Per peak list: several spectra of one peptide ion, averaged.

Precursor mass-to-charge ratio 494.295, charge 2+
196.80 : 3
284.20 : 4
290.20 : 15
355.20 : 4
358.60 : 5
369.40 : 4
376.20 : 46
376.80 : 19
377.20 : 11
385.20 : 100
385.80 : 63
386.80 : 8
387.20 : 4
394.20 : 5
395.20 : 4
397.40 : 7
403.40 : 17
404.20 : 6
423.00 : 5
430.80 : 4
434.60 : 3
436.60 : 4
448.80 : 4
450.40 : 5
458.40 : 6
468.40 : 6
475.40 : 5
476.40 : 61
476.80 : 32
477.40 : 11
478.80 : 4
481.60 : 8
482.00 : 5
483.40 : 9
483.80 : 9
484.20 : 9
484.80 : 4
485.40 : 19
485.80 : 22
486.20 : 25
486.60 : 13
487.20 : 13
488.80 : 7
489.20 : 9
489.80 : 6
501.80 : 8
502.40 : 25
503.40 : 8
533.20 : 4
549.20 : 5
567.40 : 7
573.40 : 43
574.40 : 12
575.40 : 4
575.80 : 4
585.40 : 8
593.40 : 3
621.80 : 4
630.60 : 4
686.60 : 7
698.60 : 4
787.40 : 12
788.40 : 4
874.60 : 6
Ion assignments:
  385.20 y3-H2O or y7-H2O++
  573.40 y5
  486.20 b5
  502.40 y4
  403.40 y3
  290.20 y2
  787.40 y7
  574.40 y5 iso1
  585.40 b6
  503.40 y4 iso1
  567.40 b6-H2O
  397.40 b4-H2O
  686.60 y6
  874.60 y8
  468.40 b5-H2O
  404.20 y3 iso1
  788.40 y7 iso1
  284.20 b3-H2O
  698.60 b7
Putative IDs: {"ISTIAVLDR": "99%"}
PTMs: none
Elemental formula: C43H78N12O14
Backbone bonds with an ion: 7 of 8
Taxon: Danio rerio

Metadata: Taxonomy: Danio rerio. The data were collected using CID fragmentation. The fragment scans are low resolution (about ±0.5 m/z).